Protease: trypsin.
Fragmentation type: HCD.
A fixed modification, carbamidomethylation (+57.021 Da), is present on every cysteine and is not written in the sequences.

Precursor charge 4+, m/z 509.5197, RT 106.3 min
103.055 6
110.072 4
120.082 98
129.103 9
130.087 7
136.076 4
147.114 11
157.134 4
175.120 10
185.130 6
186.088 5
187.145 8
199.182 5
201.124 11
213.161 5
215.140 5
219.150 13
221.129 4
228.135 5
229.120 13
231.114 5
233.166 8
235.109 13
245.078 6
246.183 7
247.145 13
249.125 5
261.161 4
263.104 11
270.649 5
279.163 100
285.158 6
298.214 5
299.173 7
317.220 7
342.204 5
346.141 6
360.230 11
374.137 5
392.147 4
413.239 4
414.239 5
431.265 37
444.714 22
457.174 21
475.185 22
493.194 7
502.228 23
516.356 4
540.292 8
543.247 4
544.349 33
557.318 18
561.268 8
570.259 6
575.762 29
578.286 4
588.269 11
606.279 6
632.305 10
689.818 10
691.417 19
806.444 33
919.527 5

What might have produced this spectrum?
FVLALLDLFDSEDPRER - 99%

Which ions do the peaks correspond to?
y1 175.12, y4 557.32, y4^2+ 279.16, y7^2+ 444.71, y8^2+ 502.23, y9^2+ 575.76, y10^2+ 632.31, y11^2+ 689.82, b2 247.15, b3 360.23, b4 431.27, b5 544.35, y4-17 540.29, y4-17^2+ 270.65, a2 219.15, a5 516.36, int. LA-28 157.13, int. LA 185.13, int. LD-28 201.12, int. VL 213.16, int. LD 229.12, int. LF-28 233.17, int. FD-28 235.11, int. LF 261.16, int. FD 263.10, int. LAL 298.21, int. LLD 342.20, int. ALLD 413.24, immonium F 120.08
Likely interfering peptide: EDFTLLDFINAVK (3+), giving y1 147.11, b2 245.08, y2 246.18, y3 317.22, b3 392.15, b4 493.19, b5 606.28, y6 691.42, y7 806.44, y8 919.53